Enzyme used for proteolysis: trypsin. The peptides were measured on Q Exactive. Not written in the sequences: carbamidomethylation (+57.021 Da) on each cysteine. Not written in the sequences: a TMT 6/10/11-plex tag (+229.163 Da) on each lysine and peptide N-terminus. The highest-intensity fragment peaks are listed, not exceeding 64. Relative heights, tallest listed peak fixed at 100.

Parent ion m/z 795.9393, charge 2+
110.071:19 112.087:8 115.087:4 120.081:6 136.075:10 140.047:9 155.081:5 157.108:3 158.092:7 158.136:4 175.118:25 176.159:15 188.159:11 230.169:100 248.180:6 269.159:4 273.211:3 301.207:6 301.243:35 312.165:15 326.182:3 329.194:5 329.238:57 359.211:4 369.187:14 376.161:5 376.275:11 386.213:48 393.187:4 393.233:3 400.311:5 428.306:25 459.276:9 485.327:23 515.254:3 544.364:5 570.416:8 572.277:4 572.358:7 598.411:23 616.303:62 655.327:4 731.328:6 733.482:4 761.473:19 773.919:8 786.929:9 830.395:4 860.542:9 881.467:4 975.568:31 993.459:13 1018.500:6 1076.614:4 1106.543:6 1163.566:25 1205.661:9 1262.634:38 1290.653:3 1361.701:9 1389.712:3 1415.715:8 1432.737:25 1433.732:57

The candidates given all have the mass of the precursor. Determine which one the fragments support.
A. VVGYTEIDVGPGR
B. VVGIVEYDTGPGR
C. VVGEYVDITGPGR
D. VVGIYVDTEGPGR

Candidate D.

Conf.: 99%
Marked peaks: 230.169 (cleaved tag); 616.303 (y6); 329.238 (b1); 386.213 (y4); 1262.634 (y12); 301.243 (a1); 975.568 (b7); 428.306 (b2); 175.118 (y1); 1163.566 (y11); 598.411 (b4); 485.327 (b3); 761.473 (b5); 312.165 (y3-NH3); 369.187 (y4-NH3); 993.459 (y9); 136.075 (imm Y); 786.929 (p-H2O++); 860.542 (b6); 1205.661 (b9); 112.087 (imm R-NH3); 570.416 (a4); 158.092 (y1-NH3); 731.328 (y7); 1106.543 (y10); 329.194 (y3); 400.311 (a2); 155.081 (internal GP); 830.395 (y8); 733.482 (a5); 1076.614 (b8); 157.108 (y1-H2O); 515.254 (y5)